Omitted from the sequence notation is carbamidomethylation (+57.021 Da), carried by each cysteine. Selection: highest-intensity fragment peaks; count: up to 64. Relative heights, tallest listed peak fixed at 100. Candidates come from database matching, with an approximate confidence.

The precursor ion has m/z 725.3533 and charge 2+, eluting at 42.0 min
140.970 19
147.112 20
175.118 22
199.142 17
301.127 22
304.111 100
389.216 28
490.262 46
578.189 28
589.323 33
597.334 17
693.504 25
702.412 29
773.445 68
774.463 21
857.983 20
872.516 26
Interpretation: (+42.01)-SSSNCVALVTGANK, probability 99%
Formula: C58H100N18O23S | Matched intensity: 70% | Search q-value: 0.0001 | Protein match: Carbonyl reductase [NADPH] 1 (CBR1, Q3SZD7) | Organism: Bos taurus | Neutral mass: 1448.692 Da
Labelled peaks:
140.970 19 ?
147.112 20 y1
175.118 22 ?
199.142 17 ?
301.127 22 ?
304.111 100 b3
389.216 28 y4
490.262 46 y5
578.189 28 b5
589.323 33 y6
597.334 17 ?
693.504 25 ?
702.412 29 y7
773.445 68 y8
774.463 21 ?
857.983 20 ?
872.516 26 y9

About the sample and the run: The material is from Bos taurus. Experimental condition: material: anterior pituitary; treatment: high plane of nutrition; time: 21 weeks of age. Protease for the digest: trypsin. Measured on Q Exactive HF (HCD).